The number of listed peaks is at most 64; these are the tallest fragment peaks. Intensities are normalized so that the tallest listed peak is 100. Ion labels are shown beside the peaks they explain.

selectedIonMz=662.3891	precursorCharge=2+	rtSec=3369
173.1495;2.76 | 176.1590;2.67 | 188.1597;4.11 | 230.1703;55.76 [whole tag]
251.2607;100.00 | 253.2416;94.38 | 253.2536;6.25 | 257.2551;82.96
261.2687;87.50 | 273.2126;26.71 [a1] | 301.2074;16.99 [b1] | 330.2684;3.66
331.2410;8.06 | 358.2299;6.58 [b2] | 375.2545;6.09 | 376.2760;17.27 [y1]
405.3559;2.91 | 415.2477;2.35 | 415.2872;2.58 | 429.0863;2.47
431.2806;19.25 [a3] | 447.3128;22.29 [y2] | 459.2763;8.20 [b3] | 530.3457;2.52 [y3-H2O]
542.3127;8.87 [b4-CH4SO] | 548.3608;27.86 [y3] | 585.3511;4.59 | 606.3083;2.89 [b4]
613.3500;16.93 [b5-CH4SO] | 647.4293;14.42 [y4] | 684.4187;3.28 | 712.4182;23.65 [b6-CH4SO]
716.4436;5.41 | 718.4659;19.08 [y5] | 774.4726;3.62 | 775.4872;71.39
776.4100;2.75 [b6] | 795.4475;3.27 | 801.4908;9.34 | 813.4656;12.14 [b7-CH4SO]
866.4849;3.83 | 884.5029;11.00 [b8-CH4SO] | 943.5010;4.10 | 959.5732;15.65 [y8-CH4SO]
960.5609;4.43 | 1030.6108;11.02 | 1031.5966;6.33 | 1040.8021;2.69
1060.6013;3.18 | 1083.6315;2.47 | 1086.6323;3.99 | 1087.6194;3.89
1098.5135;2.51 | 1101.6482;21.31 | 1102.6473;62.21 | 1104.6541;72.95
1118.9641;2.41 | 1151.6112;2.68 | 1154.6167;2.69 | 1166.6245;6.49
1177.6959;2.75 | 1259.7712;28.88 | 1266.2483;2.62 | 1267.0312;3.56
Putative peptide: [TMT6plex]-AGTM[Oxidation]AVTAK[TMT6plex] (0.98)
Monoisotopic mass: 1322.7634 Da
Mass error: +0.2 ppm
Matched intensity: 30%
Cleavages seen: 8 of 8
Protein match: Uncharacterized protein (MGAL_10B052495, A0A8B6EM75)
Observed mass: 1322.764 Da

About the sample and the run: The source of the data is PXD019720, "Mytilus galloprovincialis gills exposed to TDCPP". The specimen is from Mytilus galloprovincialis. Mediterranean mussels were exposed for 7 and 28 days to seawater (control), an acetone solvent control, or 10 µg/L of the flame retardant TDCPP, and their gill proteomes were compared. Gill protein pools from the six treatments were labelled with TMT 6-plex, with one pool per treatment in each of three multiplexed experiments. Each experiment was split into eight high-pH reversed-phase fractions. The protein sample was treated with trypsin for digestion. MS/MS acquired on LTQ Orbitrap Elite.